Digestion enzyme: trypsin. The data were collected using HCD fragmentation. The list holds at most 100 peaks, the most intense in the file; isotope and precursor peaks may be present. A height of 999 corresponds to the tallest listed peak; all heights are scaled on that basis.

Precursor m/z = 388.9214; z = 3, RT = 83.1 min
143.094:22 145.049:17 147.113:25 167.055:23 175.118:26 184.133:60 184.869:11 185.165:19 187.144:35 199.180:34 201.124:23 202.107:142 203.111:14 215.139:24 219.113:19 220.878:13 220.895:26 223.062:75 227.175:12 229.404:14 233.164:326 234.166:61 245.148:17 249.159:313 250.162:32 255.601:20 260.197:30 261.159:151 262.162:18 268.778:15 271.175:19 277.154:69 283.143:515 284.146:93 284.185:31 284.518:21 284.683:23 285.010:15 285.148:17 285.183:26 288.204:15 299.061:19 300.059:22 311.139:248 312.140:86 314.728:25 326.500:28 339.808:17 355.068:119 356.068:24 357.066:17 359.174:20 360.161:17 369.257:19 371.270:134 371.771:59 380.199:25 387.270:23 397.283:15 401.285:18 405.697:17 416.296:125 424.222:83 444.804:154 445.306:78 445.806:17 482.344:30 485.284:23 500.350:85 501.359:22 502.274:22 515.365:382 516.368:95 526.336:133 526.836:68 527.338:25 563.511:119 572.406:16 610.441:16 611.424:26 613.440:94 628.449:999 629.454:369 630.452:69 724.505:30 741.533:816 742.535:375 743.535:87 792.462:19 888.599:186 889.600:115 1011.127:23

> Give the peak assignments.
147.113,y1
199.180,int LL-CO
227.175,int LL
233.164,int FL-CO
234.166,int FL-CO+i
249.159,a2
250.162,a2+i
260.197,y2
261.159,int FL
262.162,int FL+i
277.154,b2
283.143,int YF-CO
284.146,int YF-CO+i
311.139,int YF
312.140,int YF+i
314.728,y5^2
371.270,y6^2
371.771,y6^2+i
416.296,y3
424.222,b3
444.804,y7^2
445.306,y7^2+i
445.806,y7^2+2i
482.344,int LLVR
515.365,y4
516.368,y4+i
526.336,y8^2
526.836,y8^2+i
527.338,y8^2+2i
611.424,y5-NH3
628.449,y5
629.454,y5+i
630.452,y5+2i
724.505,y6-NH3
741.533,y6
742.535,y6+i
743.535,y6+2i
888.599,y7
889.600,y7+i

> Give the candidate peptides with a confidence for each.
IYFLLVRIK (secure)

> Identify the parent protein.
Vacuolar protein sorting-associated protein 26A (VPS26A, O75436), residues 195 to 203 (other genes whose proteins hold it: 1).